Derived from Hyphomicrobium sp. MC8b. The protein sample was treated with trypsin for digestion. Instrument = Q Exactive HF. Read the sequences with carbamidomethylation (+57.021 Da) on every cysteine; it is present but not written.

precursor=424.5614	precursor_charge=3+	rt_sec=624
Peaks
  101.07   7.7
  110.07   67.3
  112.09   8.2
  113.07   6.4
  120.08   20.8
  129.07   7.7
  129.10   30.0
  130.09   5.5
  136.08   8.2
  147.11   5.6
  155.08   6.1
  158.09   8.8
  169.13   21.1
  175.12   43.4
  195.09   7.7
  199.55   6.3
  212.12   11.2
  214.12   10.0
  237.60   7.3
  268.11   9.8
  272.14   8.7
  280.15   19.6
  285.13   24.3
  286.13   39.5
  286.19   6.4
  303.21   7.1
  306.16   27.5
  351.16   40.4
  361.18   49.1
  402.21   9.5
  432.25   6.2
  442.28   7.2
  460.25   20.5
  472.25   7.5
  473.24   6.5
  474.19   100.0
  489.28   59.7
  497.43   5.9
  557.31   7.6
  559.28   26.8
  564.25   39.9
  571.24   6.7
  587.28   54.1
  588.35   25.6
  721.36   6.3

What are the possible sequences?
- SDRDIPVGERK 99%

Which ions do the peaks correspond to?
147.11 y1; 303.21 y2; 432.25 y3; 489.28 y4; 588.35 y5; 474.19 b4; 237.60 b4^2; 587.28 b5; 129.10 y1-18; 130.09 y1-17; 286.19 y2-17; 472.25 y4-17; 285.13 b5-18^2; 559.28 a5; 112.09 imm R-17

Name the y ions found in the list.
y1, y2, y3, y4 and y5.

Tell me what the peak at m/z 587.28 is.
m/z 587.28 is b5: the first 5 residues (SDRDI), charge 1+.

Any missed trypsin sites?
Missed sites: 2, after R3 and R10.